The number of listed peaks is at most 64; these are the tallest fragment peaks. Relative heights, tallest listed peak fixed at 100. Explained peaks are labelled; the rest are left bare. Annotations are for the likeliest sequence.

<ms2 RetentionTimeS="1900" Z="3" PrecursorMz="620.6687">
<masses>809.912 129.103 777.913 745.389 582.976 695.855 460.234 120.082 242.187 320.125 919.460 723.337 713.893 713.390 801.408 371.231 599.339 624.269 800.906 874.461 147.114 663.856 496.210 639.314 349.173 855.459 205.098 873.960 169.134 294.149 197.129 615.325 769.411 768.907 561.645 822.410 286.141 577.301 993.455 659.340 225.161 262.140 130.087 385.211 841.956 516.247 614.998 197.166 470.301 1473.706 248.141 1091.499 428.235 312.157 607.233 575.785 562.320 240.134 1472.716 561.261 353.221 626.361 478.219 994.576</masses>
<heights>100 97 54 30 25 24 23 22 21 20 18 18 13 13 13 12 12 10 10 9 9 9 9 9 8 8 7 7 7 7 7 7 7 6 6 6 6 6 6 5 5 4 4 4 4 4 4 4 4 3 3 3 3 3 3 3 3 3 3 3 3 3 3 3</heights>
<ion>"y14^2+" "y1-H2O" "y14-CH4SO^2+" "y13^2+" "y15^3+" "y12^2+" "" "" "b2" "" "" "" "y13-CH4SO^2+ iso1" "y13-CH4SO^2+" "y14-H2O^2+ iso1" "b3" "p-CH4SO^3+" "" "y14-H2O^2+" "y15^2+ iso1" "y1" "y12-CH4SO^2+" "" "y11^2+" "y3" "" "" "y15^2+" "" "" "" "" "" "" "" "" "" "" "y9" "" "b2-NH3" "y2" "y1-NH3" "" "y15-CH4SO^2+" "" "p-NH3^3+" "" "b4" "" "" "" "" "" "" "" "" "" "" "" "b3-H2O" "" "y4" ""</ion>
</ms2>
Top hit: LKEVLQRPASIM(ox)ESDK
Match probability: 0.99
Alternatives: none
From protein: Parathyroid hormone/parathyroid hormone-related peptide receptor (PTH1R, Q03431) | Location: 52-67 | Taxon: Homo sapiens | Neutral mass: 1858.984 Da

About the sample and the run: The sample under study is from Homo sapiens. The protein sample was treated with trypsin for digestion. Note that fragmentation was by HCD.